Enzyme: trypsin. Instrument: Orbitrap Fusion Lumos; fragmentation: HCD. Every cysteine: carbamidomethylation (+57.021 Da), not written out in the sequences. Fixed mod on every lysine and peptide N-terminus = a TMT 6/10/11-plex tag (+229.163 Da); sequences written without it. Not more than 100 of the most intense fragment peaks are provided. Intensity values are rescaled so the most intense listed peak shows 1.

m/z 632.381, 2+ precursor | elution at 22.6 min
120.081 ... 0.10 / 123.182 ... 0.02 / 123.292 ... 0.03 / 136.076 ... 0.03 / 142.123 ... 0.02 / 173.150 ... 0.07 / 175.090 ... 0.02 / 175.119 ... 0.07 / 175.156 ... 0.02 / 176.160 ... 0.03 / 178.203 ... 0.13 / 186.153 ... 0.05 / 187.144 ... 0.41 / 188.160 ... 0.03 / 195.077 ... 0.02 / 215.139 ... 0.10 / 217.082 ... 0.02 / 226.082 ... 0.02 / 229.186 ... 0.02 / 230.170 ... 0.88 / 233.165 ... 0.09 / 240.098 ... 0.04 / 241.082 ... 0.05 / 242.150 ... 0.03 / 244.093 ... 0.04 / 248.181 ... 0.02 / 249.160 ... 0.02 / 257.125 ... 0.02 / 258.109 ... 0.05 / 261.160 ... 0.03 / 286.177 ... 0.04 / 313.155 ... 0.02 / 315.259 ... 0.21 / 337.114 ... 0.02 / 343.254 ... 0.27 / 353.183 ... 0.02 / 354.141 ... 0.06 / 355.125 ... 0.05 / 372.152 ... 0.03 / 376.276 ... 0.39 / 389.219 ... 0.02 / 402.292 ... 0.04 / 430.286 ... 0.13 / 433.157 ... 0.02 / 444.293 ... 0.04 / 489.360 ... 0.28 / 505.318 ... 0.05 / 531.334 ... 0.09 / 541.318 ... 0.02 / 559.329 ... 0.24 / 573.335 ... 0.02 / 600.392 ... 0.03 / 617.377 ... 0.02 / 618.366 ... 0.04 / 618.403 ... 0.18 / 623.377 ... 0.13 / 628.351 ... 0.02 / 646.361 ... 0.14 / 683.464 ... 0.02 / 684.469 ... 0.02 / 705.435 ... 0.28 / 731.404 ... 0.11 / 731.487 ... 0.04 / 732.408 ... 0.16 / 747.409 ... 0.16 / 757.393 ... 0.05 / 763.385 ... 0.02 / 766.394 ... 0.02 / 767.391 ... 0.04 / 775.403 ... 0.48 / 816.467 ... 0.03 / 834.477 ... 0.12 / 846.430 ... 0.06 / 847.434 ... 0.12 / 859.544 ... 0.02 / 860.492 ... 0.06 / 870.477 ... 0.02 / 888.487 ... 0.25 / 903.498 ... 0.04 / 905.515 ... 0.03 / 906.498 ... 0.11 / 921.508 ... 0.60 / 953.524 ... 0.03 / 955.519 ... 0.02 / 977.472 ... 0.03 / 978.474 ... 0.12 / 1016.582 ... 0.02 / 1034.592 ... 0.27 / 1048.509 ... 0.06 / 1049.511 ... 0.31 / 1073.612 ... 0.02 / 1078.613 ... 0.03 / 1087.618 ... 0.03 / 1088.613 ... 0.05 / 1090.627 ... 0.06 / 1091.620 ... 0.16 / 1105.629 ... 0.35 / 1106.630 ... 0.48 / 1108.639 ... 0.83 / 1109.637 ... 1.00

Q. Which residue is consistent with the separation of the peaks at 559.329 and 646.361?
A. Delta = 87.032; match: serine (S) (residue mass 87.032).

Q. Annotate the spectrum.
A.
- 376.28: y1+
- 489.36: y2+
- 618.40: y3+
- 705.44: y4+
- 834.48: y5+
- 921.51: y6+
- 343.25: b1+
- 430.29: b2+
- 559.33: b3+
- 646.36: b4+
- 775.40: b5+
- 888.49: b6+
- 600.39: y3-H2O+
- 816.47: y5-H2O+
- 903.50: y6-H2O+
- 541.32: b3-H2O+
- 628.35: b4-H2O+
- 757.39: b5-H2O+
- 870.48: b6-H2O+
- 315.26: a1+
- 402.29: a2+
- 531.33: a3+
- 618.37: a4+
- 747.41: a5+
- 860.49: a6+
- 623.38: prec-H2O++
- 433.16: internal SESE
- 230.17: whole tag

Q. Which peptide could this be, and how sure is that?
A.
  LSESELK: firm, 99%

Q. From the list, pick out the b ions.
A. b1, b2, b3, b4, b5 and b6.

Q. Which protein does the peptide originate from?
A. Tropomodulin-3 (Tmod3, Q9JHJ0), residues 24 to 30.